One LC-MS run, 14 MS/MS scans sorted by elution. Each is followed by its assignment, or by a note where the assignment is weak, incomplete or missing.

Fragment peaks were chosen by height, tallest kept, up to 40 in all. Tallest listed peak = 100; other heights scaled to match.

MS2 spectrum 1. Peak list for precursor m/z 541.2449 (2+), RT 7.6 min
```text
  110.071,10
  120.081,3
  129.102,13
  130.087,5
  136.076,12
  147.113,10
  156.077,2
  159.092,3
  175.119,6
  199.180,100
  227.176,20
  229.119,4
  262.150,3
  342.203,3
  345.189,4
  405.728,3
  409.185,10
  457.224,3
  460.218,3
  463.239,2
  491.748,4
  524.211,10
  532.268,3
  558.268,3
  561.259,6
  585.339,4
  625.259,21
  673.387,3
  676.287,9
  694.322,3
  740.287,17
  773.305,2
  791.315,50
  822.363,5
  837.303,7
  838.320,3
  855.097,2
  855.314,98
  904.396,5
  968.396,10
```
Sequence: LIDDTN(+0.98)M(+15.99)SR - high, 99%
Modifications: deamidation on N6 and oxidation on M7 | Calculated monoisotopic mass: 1080.4757 Da | Intensity explained: 79% | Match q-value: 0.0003 | Residues whose order the peaks leave open: none
Fragment matches: y1 175.119, a2 199.180, b2 227.176, int. ID 229.119, y2 262.150, b3 342.203, y3-CH4SO 345.189, y3 409.185, b4 457.224, y4 524.211, y5-CH4SO 561.259, y5 625.259, y6-CH4SO 676.287, y6 740.287, y7-CH4SO 791.315, y7-H2O 837.303, y7 855.314, y8-CH4SO 904.396, y8 968.396

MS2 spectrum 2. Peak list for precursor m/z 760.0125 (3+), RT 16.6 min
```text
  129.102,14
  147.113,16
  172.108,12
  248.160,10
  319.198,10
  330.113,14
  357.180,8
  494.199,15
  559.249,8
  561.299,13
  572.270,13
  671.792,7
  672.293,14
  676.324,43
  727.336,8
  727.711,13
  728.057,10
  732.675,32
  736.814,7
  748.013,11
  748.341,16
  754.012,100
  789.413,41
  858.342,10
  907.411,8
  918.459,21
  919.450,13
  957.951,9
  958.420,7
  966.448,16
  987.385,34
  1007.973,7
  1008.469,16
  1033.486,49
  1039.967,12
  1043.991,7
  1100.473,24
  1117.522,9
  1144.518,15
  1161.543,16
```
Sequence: QAM(+15.99)QERDELQDEIN(+0.98)NQATK - fairly high, 95%
Modifications: oxidation on M3 and deamidation on N14 | Calculated monoisotopic mass: 2277.0179 Da | Intensity explained: 78% | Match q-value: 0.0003 | Residues whose order the peaks leave open: Q1-A2, Q4-L9, N15-Q16
Fragment matches: y1-H2O 129.102, y1 147.113, a2 172.108, y2 248.160, y3 319.198, b3-NH3 330.113, int. LQD 357.180, b8-NH3++ 494.199, b9++ 559.249, y5 561.299, y10-H2O++ 572.270, b11-H2O++ 671.792, y6 676.324, precursor-H2O+++ 754.012, y7 789.413, b7-NH3 858.342, y8 918.459, y16-NH3++ 957.951, y16++ 966.448, b8-NH3 987.385, y17-CH4SO++ 1007.973, y17-CH4SO++ iso1 1008.469, y9 1033.486, y17++ 1039.967, b9-NH3 1100.473, y10-NH3 1144.518, y10 1161.543

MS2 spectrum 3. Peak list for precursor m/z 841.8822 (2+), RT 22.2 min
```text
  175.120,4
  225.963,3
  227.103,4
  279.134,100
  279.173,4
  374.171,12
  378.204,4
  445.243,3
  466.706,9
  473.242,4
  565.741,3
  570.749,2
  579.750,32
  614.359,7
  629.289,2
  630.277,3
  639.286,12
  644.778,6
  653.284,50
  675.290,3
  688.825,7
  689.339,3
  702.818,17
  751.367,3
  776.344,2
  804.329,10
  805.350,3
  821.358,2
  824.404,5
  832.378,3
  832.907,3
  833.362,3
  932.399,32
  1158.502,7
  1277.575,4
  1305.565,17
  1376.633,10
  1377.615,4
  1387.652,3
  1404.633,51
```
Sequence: GQQHSHEQPEFVPY - fairly high, 90%
Modifications: none | Calculated monoisotopic mass: 1681.7485 Da | Intensity explained: 84% | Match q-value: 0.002 | Specificity: one end was not made by the enzyme | Residues whose order the peaks leave open: G1-H6, P9-E10, P13-Y14
Fragment matches: int. PE 227.103, y2 279.134, int. PEF 374.171, y3 378.204, b8++ 466.706, int. PEFV 473.242, b10-H2O++ 570.749, b10++ 579.750, b11-NH3++ 644.778, b11++ 653.284, b6 675.290, b12++ 702.818, y6 751.367, a7 776.344, b7 804.329, precursor-NH3++ 833.362, b8 932.399, b10 1158.502, a11 1277.575, b11 1305.565, a12 1376.633, b12 1404.633

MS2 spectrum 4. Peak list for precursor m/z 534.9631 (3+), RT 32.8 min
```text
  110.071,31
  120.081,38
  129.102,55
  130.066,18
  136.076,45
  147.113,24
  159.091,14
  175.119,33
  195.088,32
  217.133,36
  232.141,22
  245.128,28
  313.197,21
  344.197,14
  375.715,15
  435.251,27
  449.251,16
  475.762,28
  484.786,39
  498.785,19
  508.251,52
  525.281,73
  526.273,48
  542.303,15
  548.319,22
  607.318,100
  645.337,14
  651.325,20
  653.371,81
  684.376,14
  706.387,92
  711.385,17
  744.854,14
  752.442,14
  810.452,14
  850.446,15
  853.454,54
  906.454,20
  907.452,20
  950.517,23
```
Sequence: (+57.02)-RVPDKPFVVFEGR - medium, 70%; or something else - very low, 30%
Fragment matches: immonium F 120.081, y1 175.119, int. PF-CO 217.133, y2 232.141, int. PF 245.128, b2 313.197, int. PFV 344.197, b6++ 375.715, b7++ 449.251, y8++ 475.762, b8++ 498.785, y4 508.251, b4 525.281, b9++ 548.319, y5 607.318, b5 653.371, int. PDKPFV 684.376, y6 706.387, y7 853.454, y8 950.517

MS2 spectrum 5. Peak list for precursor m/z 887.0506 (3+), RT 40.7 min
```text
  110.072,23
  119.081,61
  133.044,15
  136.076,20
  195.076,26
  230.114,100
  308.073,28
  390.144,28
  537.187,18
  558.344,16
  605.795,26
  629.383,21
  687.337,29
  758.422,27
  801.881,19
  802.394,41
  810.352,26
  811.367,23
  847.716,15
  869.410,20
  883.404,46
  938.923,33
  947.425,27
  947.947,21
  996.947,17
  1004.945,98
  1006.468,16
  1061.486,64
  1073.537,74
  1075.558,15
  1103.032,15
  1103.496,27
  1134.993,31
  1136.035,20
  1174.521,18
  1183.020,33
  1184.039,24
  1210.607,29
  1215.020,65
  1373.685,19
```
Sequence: TQC(+57.02)M(+15.99)IDQYNDYHWEEAGLNVR with an M+1 precursor - high, 99%
Modifications: carbamidomethylation on C3 and oxidation on M4 | Calculated monoisotopic mass: 2657.1275 Da | Intensity explained: 72% | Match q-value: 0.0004 | Residues whose order the peaks leave open: T1-Q2, N9-D10, W13-E14, G17-R21
Fragment matches: immonium H 110.072, immonium C(cam) 133.044, immonium Y 136.076, b2 230.114, int. C(+57.02)M(+15.99) 308.073, b3 390.144, b4 537.187, y5 558.344, y10++ 605.795, y6 629.383, y11++ 687.337, y7 758.422, y13++ 801.881, y19+++ 810.352, y14++ 883.404, y15-NH3++ 938.923, y15++ 947.425, y16++ 1004.945, y17++ 1061.486, y9 1073.537, y18++ 1134.993, y19-CH4SO++ 1183.020, y10 1210.607, y19++ 1215.020, y11 1373.685

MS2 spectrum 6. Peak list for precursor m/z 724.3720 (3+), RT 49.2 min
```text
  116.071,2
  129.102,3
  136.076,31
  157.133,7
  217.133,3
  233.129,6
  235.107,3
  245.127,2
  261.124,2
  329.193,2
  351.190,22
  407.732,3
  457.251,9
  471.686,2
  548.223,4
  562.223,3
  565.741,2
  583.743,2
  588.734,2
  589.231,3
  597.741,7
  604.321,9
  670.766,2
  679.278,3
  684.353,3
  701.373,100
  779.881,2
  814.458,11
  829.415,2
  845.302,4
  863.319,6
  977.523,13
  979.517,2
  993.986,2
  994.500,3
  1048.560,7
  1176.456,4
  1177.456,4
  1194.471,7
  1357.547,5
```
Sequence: AIDTLVTQFHAASADN(+0.98)GPTLK - very low, 30%; or something else - medium, 70%
Fragment matches: y1-H2O 129.102, a2 157.133, y15++ 779.881, y16++ 829.415, y19++ 993.986

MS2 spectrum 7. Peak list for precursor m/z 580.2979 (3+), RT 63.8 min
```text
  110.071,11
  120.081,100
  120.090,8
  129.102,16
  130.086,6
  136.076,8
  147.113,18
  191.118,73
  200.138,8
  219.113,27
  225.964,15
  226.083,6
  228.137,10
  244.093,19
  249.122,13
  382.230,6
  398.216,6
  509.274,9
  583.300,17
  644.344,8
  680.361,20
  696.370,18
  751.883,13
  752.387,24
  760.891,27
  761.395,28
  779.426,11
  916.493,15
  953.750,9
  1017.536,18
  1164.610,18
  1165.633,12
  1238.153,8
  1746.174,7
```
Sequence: AFENIFTHVGELSFK - high, 99%
Modifications: none | Calculated monoisotopic mass: 1737.8726 Da | Intensity explained: 80% | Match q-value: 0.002 | Specificity: one end was not made by the enzyme | Residues whose order the peaks leave open: A1-F2, N4-I5, G10-F14
Fragment matches: immonium H 110.071, immonium F 120.081, y1-H2O 129.102, y1-NH3 130.086, y1 147.113, a2 191.118, b2 219.113, int. EN-H2O 226.083, int. EN 244.093, int. FT 249.122, y9++ 509.274, y6 680.361, y12++ 696.370, y13-H2O++ 751.883, y13-H2O++ iso1 752.387, y13++ 760.891, y13++ iso1 761.395, y7 779.426, y8 916.493, y9 1017.536, y10 1164.610

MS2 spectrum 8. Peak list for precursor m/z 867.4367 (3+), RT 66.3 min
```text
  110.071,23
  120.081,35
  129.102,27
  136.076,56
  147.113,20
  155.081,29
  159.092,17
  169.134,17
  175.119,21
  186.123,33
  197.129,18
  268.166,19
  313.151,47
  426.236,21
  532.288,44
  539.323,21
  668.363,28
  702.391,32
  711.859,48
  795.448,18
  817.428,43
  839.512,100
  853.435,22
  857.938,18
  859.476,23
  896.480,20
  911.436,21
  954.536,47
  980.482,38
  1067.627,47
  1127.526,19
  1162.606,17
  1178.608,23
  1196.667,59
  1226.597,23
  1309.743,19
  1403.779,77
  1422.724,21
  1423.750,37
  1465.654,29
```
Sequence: AYYQQTGVGPLPVVM(+15.99)YN(+0.98)GIPYPR - fairly high, 90%
Modifications: oxidation on M15 and deamidation on N17 | Calculated monoisotopic mass: 2599.2781 Da | Intensity explained: 30% | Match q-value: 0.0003 | Residues whose order the peaks leave open: A1-V8, G9-L11, P12-V13, G18-I19, P20-P22
Fragment matches: immonium Y 136.076, y1 175.119, int. GPL 268.166, y4 532.288, y6 702.391, y12++ 711.859, y7 817.428, b8 911.436, y8 980.482, y9 1127.526, y10 1226.597, y12 1422.724

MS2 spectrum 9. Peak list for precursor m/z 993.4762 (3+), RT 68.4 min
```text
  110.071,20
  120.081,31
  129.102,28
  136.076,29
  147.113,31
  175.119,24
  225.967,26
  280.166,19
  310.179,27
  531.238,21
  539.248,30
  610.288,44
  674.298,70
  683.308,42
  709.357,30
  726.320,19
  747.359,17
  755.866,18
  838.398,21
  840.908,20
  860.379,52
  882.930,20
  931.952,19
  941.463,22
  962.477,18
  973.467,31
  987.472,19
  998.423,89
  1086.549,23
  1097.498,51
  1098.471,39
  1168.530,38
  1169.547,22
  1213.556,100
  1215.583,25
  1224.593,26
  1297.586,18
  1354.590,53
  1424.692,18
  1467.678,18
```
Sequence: SASN(+0.98)GIPYHGEVPISLGEAVC(+57.02)EVANDYK with an M+1 precursor - fairly high, 90%
Modifications: deamidation on N4 and carbamidomethylation on C21 | Calculated monoisotopic mass: 2976.3811 Da | Intensity explained: 62% | Residues whose order the peaks leave open: S1-I6, P7-V12, P13-S15, N25-D26
Fragment matches: immonium H 110.071, y1-H2O 129.102, immonium Y 136.076, y1 147.113, y2 310.179, b6 531.238, y4 539.248, y5 610.288, y6 709.357, b15-NH3++ 747.359, b15++ 755.866, y7 838.398, b17++ 840.908, y16++ 882.930, b19-H2O++ 931.952, precursor-NH3+++ 987.472, y8 998.423, y9 1097.498, y10 1168.530, b12 1213.556, y22-NH3++ 1215.583, y11 1297.586, y12 1354.590, y13 1467.678

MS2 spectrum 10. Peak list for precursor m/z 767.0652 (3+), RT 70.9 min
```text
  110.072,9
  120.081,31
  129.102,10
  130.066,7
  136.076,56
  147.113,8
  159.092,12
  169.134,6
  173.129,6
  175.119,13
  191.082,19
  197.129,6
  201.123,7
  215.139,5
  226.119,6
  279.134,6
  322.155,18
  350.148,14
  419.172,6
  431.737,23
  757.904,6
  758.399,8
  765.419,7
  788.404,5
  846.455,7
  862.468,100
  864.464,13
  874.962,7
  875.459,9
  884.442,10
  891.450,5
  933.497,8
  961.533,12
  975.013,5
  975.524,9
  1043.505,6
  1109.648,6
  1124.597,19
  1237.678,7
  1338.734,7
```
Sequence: YWSIGPQQTLYVPGPWLHR with an M+1 precursor - high, 99%
Modifications: none | Calculated monoisotopic mass: 2297.1746 Da | Intensity explained: 73% | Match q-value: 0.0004 | Residues whose order the peaks leave open: Y1-W2, S3-I4, P6-Q8, G14-H18
Fragment matches: immonium H 110.072, immonium Y 136.076, immonium W 159.092, int. VP-CO 169.134, int. SI-CO 173.129, y1 175.119, int. VP 197.129, int. SI 201.123, int. TL 215.139, int. PQ 226.119, a2 322.155, b2 350.148, b3-H2O 419.172, y7++ 431.737, y6 765.419, y14++ 846.455, y7 862.468, y15++ 874.962, y15++ iso1 875.459, y8 961.533, y17++ 975.013, y17++ iso1 975.524, b9-H2O 1043.505, y9 1124.597, y10 1237.678, y11 1338.734

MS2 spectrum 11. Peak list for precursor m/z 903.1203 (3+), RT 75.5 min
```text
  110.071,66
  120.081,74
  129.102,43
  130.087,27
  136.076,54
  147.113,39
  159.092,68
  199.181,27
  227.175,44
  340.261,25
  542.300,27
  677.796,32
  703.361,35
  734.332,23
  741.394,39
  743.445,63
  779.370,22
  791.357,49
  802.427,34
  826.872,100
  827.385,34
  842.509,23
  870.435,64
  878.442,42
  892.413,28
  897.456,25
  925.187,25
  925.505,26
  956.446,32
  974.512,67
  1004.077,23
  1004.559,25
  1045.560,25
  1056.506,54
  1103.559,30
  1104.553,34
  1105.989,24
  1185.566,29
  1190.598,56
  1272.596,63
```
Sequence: ILLLDM(+15.99)ATSALDNESEATVQEALDK with an M+1 precursor - fairly high, 90%
Modifications: oxidation on M6 | Calculated monoisotopic mass: 2705.3317 Da | Intensity explained: 30% | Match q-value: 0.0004 | Residues whose order the peaks leave open: L4-S9, L11-E14, E16-T18, Q20-D24
Fragment matches: y1-H2O 129.102, y1-NH3 130.087, y1 147.113, a2 199.181, b2 227.175, b3 340.261, y6 703.361, y7 802.427, b9 974.512, b10 1045.560, y10 1103.559, y10 iso1 1104.553, y11 1190.598

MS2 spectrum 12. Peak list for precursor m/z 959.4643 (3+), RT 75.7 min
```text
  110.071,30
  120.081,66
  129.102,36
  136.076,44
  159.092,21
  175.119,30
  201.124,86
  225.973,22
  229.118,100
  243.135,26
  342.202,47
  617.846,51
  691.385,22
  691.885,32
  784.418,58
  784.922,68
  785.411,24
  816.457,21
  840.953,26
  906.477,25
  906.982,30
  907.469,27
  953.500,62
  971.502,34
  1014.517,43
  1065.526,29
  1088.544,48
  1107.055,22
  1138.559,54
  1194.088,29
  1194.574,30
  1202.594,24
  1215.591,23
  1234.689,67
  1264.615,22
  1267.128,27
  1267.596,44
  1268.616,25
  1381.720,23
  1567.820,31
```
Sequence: DLLEQ(+0.98)TM(+15.99)SEMIGEFPALHQTIVAER with an M+1 precursor - medium, 65%; or DLLEQTM(+15.99)SEMIGEFPALHQTIVAER with an M+2 precursor - very low, 25%
The 1 Da shift has two readings: isotope or deamidation.
Fragment matches, assuming the first: immonium H 110.071, immonium F 120.081, y1 175.119, a2 201.124, b2 229.118, int. LE 243.135, b3 342.202, y11++ 617.846, y12++ 691.385, y12++ iso1 691.885, y14++ 784.418, y14++ iso1 784.922, y7 816.457, y15++ 840.953, y16++ 906.477, y16++ iso1 906.982, y8 953.500, y18++ 1014.517, y20++ 1138.559, y21-H2O++ 1194.088, y21-NH3++ 1194.574, y11 1234.689, y22++ 1267.596, y14 1567.820

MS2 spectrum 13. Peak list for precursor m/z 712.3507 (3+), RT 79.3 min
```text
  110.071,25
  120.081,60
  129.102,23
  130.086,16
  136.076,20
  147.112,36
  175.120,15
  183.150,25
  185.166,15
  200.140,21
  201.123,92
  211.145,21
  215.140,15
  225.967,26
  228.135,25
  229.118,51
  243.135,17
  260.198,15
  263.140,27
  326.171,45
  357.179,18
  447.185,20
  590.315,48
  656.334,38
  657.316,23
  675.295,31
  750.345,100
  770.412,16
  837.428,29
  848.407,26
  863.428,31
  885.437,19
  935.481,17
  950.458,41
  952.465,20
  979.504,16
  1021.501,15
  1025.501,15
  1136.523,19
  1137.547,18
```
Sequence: DLPLPFSDLDASLC(+57.02)GSEGIK with an M+1 precursor - high, 99%
Modifications: carbamidomethylation on C14 | Calculated monoisotopic mass: 2133.0300 Da | Intensity explained: 65% | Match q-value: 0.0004 | Residues whose order the peaks leave open: D1-L2, P5-S7, G15-G18
Fragment matches: immonium F 120.081, y1-H2O 129.102, y1-NH3 130.086, y1 147.112, int. LP-CO 183.150, a2 201.123, int. LP 211.145, b2 229.118, y2 260.198, b3 326.171, int. PFSD 447.185, y6 590.315, int. PFSDLD 675.295, y7 750.345, b7 770.412, y16++ 848.407, y8 863.428, b8 885.437, y9 950.458, y10 1021.501, y11 1136.523

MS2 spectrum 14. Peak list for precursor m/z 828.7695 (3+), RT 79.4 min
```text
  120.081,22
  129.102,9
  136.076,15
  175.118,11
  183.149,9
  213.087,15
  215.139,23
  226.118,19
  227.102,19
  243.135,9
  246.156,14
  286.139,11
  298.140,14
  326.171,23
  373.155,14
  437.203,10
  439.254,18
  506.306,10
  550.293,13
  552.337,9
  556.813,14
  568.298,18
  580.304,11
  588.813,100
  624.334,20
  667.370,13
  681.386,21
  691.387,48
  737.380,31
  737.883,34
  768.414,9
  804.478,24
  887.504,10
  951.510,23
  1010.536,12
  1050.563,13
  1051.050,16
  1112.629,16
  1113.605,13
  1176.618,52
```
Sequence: ELPDLILDTPEAPQM(+15.99)LGQFIAR with an M+1 precursor - high, 99%
Modifications: oxidation on M15 | Calculated monoisotopic mass: 2482.2778 Da | Intensity explained: 86% | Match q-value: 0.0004 | Residues whose order the peaks leave open: E1-L2, P3-L5, L7-T9, P10-E11, P13-Q14, G17-Q18, F19-I20
Fragment matches: immonium F 120.081, y1 175.118, int. PD 213.087, a2 215.139, int. PQ 226.118, int. PE 227.102, b2 243.135, y2 246.156, int. PEA 298.140, int. LPD 326.171, int. PQM(+15.99) 373.155, b4-H2O 437.203, int. LPDL 439.254, y4 506.306, b5-H2O 550.293, int. PDLIL 552.337, y10-CH4SO++ 556.813, b5 568.298, y10-NH3++ 580.304, y10++ 588.813, y11++ 624.334, int. PDLILD 667.370, b6 681.386, y6 691.387, y13++ 737.380, y13++ iso1 737.883, y7 804.478, y8-CH4SO 887.504, y8 951.510, b9 1010.536, y10 1176.618

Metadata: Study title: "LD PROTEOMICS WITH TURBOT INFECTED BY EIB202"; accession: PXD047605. Sample source (organism): Scophthalmus maximus. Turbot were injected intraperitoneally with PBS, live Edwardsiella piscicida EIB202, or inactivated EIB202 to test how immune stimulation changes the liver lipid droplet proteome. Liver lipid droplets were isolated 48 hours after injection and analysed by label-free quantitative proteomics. Recorded for this sample: material: liver lipid droplets; time: 48 hours post-injection; treatment: PBS injection (control). The protease here was trypsin. Fragmentation was carried out by HCD, with Q Exactive HF as the instrument.